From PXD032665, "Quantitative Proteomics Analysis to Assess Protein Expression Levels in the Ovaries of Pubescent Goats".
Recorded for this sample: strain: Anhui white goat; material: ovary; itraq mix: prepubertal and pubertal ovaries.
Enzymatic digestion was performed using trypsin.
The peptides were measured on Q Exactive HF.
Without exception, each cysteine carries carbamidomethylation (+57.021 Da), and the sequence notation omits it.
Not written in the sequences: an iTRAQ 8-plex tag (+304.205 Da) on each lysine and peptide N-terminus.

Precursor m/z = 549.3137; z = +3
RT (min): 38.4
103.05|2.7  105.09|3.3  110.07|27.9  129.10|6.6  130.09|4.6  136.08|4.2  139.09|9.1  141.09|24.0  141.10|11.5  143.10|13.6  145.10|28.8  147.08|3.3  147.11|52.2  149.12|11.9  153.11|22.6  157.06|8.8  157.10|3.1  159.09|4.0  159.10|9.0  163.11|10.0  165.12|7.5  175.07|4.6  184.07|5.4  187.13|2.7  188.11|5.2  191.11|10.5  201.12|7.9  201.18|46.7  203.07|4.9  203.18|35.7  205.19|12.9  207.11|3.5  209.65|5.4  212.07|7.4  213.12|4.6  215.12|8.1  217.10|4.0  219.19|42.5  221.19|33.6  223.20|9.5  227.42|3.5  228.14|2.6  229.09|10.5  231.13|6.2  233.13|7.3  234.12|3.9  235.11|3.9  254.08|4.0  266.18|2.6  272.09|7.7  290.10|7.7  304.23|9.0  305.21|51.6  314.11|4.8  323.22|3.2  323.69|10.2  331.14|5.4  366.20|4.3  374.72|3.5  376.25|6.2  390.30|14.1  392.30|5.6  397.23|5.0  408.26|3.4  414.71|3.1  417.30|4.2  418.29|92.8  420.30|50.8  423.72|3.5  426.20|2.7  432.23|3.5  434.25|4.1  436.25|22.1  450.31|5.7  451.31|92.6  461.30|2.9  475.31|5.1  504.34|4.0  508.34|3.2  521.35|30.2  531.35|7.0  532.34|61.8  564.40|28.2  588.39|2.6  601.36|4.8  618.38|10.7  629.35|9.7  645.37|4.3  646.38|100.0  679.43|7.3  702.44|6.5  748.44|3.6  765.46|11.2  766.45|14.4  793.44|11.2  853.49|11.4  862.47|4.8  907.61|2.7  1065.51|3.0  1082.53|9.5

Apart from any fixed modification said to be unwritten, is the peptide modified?
Nope.

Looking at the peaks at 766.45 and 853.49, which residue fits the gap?
That is a gap of 87.04, so it matches serine (S) (residue mass 87.03).

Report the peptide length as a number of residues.
9 residues long.

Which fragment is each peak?
646.38 (b3) | 418.29 (b1) | 451.31 (y1) | 532.34 (b2) | 305.21 (intact tag) | 564.40 (y2) | 766.45 (y4) | 390.30 (a1) | 853.49 (y5) | 793.44 (b4) | 618.38 (a3) | 629.35 (b3-17) | 1082.53 (b7) | 862.47 (b5-18) | 504.34 (a2) | 748.44 (y4-18) | 1065.51 (b7-17)

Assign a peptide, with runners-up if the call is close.
INNFSSDIK
Reliability: very high

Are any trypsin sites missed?
No site was missed.

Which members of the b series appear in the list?
b1, b2, b3, b4 and b7.

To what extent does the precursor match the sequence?
By calculation the m/z is 549.3172, which means an error of -6.3 ppm.

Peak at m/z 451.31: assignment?
The ion y1 gives the peak at m/z 451.31; it corresponds to the last residue (K), charge 1+.